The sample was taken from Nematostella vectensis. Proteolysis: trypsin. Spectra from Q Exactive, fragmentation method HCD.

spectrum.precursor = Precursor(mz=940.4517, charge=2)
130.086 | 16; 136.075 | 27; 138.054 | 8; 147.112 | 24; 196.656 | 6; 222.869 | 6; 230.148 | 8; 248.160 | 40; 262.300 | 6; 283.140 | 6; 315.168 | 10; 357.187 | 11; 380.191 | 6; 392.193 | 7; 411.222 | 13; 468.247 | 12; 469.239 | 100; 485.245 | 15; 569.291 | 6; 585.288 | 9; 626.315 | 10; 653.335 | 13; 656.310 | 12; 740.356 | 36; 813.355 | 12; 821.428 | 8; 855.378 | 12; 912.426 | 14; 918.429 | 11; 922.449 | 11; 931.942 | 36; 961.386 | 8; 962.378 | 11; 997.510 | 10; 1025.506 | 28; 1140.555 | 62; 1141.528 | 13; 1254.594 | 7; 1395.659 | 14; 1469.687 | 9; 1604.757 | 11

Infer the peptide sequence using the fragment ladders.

Precursor: m/z 940.4517; charge: 2+; neutral mass: 1878.889 Da.

From the C-terminus, the y series, with water plus one proton (19.018) as its origin:
y1 147.112: +128.094 = K
y2 248.160: +101.048 = T
y3 411.222: +163.062 = Y
y4 468.247: +57.025 = G
y5 569.291: +101.044 = T
y6 626.315: +57.024 = G
y7 740.356: +114.041 = N
y8 855.378: +115.022 = D
y ion 1395.659: +540.281 = residues left unassigned
How far from the last y ion to MH+? 484.24 = residues left unassigned

b series from the N-terminal end, starting value H+ (1.007):
b ion 357.187: +356.180 = residues left unassigned
b ion 485.245: +128.058 = Q
b ion 653.335: +168.090 = a mass that would fit A + P
b ion 813.355: +160.020 = C(+57.02)
b ion 912.426: +99.071 = V
b ion 1025.506: +113.080 = L/I
b ion 1254.594: +229.088 = a mass that would fit D + N, or Q + T
b ion 1469.687: +215.093 = a mass that would fit N + T, or Q + S
Beyond the last b ion, up to the whole peptide (MH+, less water): 392.20 = residues left unassigned

Putting the steps together: <gap 356.180>Q<gap 168.090>C[+57.0215]VLDNGTGYTK. This is not a full sequence. L is written for L/I.

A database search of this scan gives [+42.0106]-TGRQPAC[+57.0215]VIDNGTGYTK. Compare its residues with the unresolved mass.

356.180: [+42.0106]-TGR, 356.181 by calculation
168.090: PA, 168.090 by calculation
The peptide's calculated mass is 1878.889 Da.

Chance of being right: 0.99
Explained peaks: y1-17 130.086, imm(Y) 136.075, y1 147.112, y2-18 230.148, y2 248.160, b3 357.187, y3 411.222, y4 468.247, b4 485.245, y5 569.291, y6 626.315, b6 653.335, b12^2+ 656.310, y7 740.356, b7 813.355, y8 855.378, b8 912.426, prec-17^2+ 931.942, b9 1025.506, b10 1140.555, b11 1254.594, y13 1395.659, b14 1469.687